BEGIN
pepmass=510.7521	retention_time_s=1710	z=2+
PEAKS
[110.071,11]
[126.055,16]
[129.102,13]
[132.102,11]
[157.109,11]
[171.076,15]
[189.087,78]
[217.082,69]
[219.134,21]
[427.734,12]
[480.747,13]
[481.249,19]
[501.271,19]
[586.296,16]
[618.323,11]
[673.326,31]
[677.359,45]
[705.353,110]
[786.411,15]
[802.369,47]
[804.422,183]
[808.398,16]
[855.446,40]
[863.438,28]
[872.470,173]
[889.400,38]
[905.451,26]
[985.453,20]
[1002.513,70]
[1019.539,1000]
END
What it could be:
#1 SEVSRNESL (0.99)
Formula: C40H69N13O18; Calculated monoisotopic mass: 1019.4884 Da; Share of listed intensity explained: 28%; Backbone bonds with an ion: 6 of 8; Protein: Starch-binding domain-containing protein 1 (STBD1, O95210); Residues: 138-146; Precursor neutral mass: 1019.490 Da
Labelled peaks: 132.102 = y1 | 189.087 = a2 | 217.082 = b2 | 219.134 = y2 | 618.323 = y5 | 673.326 = b6 | 705.353 = y6 | 786.411 = y7-H2O | 802.369 = b7 | 804.422 = y7 | 889.400 = b8

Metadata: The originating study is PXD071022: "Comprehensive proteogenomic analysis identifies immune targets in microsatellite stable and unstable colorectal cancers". Material from Homo sapiens was analysed. Recorded for this sample: material: primary tumor tissue (large intestine); clinical group: colorectal adenocarcinoma; extract: HLA class I peptides (W6/32 immunoprecipitation). Protease digestion: not performed. The peptides were measured on Orbitrap Ascend.